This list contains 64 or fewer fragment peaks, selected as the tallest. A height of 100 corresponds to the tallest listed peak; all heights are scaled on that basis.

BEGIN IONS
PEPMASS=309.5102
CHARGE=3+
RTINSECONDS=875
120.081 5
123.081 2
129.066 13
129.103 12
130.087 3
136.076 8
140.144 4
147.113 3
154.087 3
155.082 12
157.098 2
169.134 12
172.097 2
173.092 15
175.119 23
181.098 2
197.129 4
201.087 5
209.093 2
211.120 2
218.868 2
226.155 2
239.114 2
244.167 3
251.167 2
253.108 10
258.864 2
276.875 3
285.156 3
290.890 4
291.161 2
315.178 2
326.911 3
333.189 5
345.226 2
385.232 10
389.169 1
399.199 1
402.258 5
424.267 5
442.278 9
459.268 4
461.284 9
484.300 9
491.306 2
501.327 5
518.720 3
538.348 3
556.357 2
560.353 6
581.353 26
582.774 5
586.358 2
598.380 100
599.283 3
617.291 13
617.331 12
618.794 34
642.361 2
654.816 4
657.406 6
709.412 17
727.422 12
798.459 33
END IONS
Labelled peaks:
mz,ion
598.380,y5
798.459,y7
581.353,y5-NH3
175.119,y1
709.412,y6-H2O
173.092,int AE-CO
129.066,b2
727.422,y6
169.134,int PV-CO
385.232,y3-NH3
484.300,y4-NH3
402.258,y3
501.327,y4
201.087,int AE
424.267,int PVAR
197.129,int PV
251.167,y4²⁺
Candidate: GAAEPVARR
ID confidence: firm, 99%
Elemental formula: C38H67N15O12; Calculated mass: 925.5094 Da; Error: -0.6 ppm; Share of listed intensity explained: 57%; Bonds covered: 6 of 8; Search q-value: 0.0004; Precursor neutral mass: 925.509 Da; Stretches of unproven order: G1-A2, A7-R8

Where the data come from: Sampled organism(s): Homo sapiens. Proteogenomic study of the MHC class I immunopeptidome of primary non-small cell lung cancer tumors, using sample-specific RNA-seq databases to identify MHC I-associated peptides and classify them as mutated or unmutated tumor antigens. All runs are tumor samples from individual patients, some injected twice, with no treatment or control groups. Sample details: material: lung tumor tissue; clinical group: non-small cell lung carcinoma; extract: MHC class I immunoprecipitation (W6/32), eluted peptides. Data were acquired on peptides that had not been treated with a protease. Tandem mass spectra were obtained on orbitrap.